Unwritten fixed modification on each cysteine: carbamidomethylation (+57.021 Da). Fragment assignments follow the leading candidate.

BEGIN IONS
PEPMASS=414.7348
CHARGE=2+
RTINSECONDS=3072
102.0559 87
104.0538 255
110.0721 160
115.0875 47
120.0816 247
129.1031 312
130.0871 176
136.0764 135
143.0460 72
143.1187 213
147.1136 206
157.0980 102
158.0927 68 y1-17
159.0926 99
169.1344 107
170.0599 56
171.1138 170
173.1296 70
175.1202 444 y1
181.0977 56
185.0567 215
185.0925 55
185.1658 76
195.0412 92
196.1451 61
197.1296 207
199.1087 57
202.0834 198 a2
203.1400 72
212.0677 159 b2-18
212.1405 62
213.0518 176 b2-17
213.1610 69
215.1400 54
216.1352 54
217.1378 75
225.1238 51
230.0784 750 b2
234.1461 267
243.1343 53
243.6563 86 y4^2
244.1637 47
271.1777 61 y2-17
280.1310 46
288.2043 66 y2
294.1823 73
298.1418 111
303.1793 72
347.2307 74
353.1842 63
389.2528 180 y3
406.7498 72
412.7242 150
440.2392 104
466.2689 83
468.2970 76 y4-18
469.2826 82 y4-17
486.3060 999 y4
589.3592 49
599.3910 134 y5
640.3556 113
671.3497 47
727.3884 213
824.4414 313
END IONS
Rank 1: DNLPTLR, 0.99
Modified residues: none | Molecular formula: C35H61N11O12 | Intensity explained: 38% | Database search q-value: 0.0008 | Organism: Candida albicans | Stretches of unproven order: D1-N2
Probably mixed in: IGIMPSSIHQR (3+, m/z 413.56): b2 171.1138, y2 303.1793, y3 440.2392, y5 640.3556, y6 727.3884, y7 824.4414

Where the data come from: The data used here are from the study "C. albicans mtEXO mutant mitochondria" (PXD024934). Biological source: Candida albicans. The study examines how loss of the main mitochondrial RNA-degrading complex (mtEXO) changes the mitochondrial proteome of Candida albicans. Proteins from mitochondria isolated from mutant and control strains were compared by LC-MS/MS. Sample conditions: material: isolated mitochondria; extract: FASP trypsin digest. Protease: trypsin. Fragment spectra were generated by HCD and measured on LTQ Orbitrap Elite.